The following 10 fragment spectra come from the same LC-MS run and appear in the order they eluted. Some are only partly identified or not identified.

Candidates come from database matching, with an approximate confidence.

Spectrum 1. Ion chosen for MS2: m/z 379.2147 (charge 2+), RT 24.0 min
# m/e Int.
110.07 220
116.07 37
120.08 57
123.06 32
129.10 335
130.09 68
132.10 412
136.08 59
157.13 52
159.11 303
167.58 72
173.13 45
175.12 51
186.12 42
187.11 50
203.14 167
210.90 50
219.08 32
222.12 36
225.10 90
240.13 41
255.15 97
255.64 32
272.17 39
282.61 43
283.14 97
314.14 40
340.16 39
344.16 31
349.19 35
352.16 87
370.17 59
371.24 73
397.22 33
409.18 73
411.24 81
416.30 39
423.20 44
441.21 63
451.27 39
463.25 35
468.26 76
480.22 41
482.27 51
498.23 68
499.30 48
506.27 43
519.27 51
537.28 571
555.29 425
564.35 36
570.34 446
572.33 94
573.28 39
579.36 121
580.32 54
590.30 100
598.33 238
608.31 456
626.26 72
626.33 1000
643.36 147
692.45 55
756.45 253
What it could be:
- KGPGAGSAL (0.90)
Calculated monoisotopic mass: 756.4130 Da
Cleavages seen: 5 of 8
Precursor neutral mass: 756.415 Da
Fragment annotation:
132.10 → y_1
186.12 → b_2
203.14 → y_2
283.14 → int. GPGA
370.17 → int. PGAGS
411.24 → b_5
441.21 → int. PGAGSA
468.26 → b_6
537.28 → b_7-H2O
555.29 → b_7
598.33 → a_8
608.31 → b_8-H2O
626.33 → b_8

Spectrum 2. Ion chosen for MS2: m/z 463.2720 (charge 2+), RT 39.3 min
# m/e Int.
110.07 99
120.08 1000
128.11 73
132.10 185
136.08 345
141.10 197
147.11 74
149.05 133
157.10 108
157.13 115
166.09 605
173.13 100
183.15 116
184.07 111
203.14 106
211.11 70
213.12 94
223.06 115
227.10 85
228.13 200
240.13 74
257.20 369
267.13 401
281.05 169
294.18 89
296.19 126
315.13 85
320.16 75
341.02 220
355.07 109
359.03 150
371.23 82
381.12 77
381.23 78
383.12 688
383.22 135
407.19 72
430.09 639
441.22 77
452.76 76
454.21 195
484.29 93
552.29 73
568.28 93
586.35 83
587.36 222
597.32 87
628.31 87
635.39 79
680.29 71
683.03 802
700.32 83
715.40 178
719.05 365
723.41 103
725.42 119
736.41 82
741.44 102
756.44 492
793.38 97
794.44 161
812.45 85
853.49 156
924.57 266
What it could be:
- VTKPEPAAL (0.80)
Precursor neutral mass: 924.529 Da
Fragment annotation:
132.10 → y_1
173.13 → a_2
203.14 → y_2
371.23 → y_4
723.41 → b_7
725.42 → y_7
794.44 → b_8

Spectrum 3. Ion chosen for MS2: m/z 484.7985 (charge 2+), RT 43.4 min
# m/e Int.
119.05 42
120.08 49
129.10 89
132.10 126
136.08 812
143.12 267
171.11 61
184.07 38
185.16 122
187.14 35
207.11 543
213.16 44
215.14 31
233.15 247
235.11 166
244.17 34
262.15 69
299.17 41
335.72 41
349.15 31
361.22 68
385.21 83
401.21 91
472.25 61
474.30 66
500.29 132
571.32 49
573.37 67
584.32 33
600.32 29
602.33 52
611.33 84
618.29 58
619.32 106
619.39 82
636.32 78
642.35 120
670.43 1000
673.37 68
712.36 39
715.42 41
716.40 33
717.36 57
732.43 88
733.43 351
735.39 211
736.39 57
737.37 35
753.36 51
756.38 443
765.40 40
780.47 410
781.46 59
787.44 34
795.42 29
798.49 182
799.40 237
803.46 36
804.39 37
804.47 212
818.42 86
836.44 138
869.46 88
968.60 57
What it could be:
- AVQPVLVSR (0.98)
Calculated monoisotopic mass: 967.5815 Da
Cleavages seen: 6 of 8
Precursor neutral mass: 967.582 Da
Fragment annotation:
143.12 → a_2
171.11 → b_2
262.15 → y_2
299.17 → b_3
335.72 → y_6++
361.22 → y_3
474.30 → y_4
573.37 → y_5
670.43 → y_6
780.47 → y_7-H2O
781.46 → y_7-NH3
798.49 → y_7

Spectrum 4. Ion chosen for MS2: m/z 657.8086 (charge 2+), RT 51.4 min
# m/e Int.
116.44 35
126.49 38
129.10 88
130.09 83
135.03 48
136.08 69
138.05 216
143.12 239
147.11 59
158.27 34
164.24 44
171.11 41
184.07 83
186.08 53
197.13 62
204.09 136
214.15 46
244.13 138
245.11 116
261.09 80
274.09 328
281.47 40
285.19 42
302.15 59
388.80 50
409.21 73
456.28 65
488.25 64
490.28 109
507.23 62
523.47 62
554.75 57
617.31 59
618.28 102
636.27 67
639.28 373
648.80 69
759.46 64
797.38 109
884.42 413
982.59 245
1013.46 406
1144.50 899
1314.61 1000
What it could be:
- AVMESEMKFDK (0.99)
Calculated monoisotopic mass: 1313.5996 Da
Cleavages seen: 6 of 10
Precursor neutral mass: 1313.603 Da
Fragment annotation:
129.10 → y_1-H2O
130.09 → y_1-NH3
143.12 → a_2
147.11 → y_1
171.11 → b_2
244.13 → y_2-H2O
245.11 → y_2-NH3
261.09 → int. ME
302.15 → b_3
409.21 → y_3
507.23 → y_8++
648.80 → parent-H2O++
797.38 → y_6
884.42 → y_7
1013.46 → y_8
1144.50 → y_9
1314.61 → parent

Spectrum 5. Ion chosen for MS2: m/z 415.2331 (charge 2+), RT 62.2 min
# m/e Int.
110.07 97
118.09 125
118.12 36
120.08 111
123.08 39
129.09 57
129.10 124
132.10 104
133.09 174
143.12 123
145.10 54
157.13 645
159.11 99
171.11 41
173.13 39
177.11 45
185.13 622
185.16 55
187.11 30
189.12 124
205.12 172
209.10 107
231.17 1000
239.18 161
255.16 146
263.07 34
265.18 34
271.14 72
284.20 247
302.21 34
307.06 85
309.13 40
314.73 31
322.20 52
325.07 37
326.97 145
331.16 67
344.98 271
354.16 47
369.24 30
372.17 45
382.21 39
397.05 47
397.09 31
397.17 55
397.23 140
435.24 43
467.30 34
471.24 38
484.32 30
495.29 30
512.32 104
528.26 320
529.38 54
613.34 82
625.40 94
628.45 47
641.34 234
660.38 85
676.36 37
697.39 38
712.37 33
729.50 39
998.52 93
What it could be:
- HAYVGIAV (0.95)
Calculated monoisotopic mass: 828.4494 Da
Cleavages seen: 6 of 7
Precursor neutral mass: 828.452 Da
Fragment annotation:
110.07 → imm H
118.09 → y_1
171.11 → y_2-H2O
189.12 → y_2
209.10 → b_2
284.20 → y_3-H2O
302.21 → y_3
354.16 → b_3-H2O
372.17 → b_3
471.24 → b_4
528.26 → b_5
613.34 → a_6
641.34 → b_6
712.37 → b_7

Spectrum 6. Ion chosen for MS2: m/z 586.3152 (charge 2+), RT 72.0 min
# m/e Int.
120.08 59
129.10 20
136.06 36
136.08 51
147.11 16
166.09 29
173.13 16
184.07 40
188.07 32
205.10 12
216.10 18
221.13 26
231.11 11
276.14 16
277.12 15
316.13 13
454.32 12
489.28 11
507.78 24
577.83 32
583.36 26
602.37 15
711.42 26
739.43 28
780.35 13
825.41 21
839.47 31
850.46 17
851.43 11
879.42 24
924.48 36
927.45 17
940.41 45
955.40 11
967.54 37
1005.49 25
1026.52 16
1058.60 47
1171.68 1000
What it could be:
- RLALEQQQW (0.90)
Calculated monoisotopic mass: 1170.6146 Da
Cleavages seen: 5 of 8
Precursor neutral mass: 1170.616 Da
Fragment annotation:
205.10 → y_1
316.13 → y_2-NH3
454.32 → b_4
583.36 → b_5
711.42 → b_6
839.47 → b_7
967.54 → b_8

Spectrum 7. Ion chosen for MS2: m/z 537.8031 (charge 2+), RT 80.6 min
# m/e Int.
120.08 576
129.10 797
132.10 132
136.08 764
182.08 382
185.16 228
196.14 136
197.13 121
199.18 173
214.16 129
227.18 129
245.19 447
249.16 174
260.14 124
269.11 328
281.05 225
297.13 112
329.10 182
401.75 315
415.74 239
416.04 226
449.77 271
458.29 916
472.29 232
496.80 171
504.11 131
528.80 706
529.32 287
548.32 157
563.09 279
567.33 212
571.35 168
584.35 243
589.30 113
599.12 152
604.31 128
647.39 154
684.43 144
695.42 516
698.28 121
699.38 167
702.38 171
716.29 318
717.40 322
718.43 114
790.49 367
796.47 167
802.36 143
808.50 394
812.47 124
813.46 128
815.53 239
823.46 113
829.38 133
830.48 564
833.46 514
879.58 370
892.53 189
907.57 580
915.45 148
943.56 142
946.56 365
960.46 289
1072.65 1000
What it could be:
- QLDAVRLLM[Oxidation] (0.90)
Calculated monoisotopic mass: 1073.5903 Da
Cleavages seen: 5 of 8
Precursor neutral mass: 1073.592 Da
Fragment annotation:
214.16 → a_2
528.80 → parent-H2O++
548.32 → y_4
647.39 → y_5
718.43 → y_6
796.47 → b_7
833.46 → y_7
892.53 → b_8-NH3

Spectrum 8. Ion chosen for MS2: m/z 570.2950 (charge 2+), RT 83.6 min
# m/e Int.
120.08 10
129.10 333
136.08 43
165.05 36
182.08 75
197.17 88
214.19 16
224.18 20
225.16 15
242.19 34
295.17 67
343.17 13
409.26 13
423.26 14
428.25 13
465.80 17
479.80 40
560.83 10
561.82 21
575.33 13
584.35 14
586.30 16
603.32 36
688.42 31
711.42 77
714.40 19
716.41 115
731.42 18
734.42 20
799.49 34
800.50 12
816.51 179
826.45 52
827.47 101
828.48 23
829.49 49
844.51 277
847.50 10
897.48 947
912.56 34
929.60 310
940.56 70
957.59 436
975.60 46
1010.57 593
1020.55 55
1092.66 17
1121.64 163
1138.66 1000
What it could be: unidentified
Precursor neutral mass: 1138.575 Da
A peptide near this m/z would explain some peaks: KIADRFLLY, charge 2, m/z 569.84; its peaks: y_1 182.08, b_2 242.19, y_2 295.17, b_4 428.25, b_5 584.35, y_5 711.42, b_6 731.42, y_6 826.45, b_7 844.51, y_7 897.48, b_8 957.59, y_8 1010.57

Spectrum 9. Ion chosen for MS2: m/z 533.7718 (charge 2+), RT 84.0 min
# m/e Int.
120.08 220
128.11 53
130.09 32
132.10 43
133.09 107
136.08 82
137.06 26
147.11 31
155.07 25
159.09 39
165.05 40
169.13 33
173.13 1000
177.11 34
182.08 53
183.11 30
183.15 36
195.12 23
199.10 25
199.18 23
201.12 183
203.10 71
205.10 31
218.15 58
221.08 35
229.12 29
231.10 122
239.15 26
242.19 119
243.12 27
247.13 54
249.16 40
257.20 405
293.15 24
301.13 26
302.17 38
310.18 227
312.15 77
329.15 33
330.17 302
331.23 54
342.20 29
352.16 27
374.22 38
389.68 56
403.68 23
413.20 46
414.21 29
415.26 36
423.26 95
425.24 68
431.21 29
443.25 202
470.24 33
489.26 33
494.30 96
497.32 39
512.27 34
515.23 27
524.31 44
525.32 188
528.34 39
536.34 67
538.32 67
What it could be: no confident match
Precursor neutral mass: 1065.529 Da

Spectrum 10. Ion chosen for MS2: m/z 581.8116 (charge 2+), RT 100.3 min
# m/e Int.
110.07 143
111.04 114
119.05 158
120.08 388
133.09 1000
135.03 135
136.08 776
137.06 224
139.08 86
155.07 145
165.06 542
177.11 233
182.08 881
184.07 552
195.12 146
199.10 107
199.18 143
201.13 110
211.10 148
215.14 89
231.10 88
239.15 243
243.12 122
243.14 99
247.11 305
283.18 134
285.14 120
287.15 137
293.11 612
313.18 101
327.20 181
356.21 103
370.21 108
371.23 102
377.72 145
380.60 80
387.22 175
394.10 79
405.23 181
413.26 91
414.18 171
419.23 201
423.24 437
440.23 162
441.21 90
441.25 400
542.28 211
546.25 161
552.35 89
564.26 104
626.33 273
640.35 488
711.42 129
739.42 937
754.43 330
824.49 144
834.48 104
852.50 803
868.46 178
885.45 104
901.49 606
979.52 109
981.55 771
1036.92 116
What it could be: none found
Precursor neutral mass: 1161.609 Da

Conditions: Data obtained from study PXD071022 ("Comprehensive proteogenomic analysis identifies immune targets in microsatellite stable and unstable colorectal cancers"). The sample was taken from Homo sapiens. Sample details: material: primary tumor tissue (colon); clinical group: gastrointestinal stromal tumor; extract: HLA class I peptides (W6/32 immunoprecipitation). Enzyme: none (no digestion step). These spectra were measured on Orbitrap Ascend.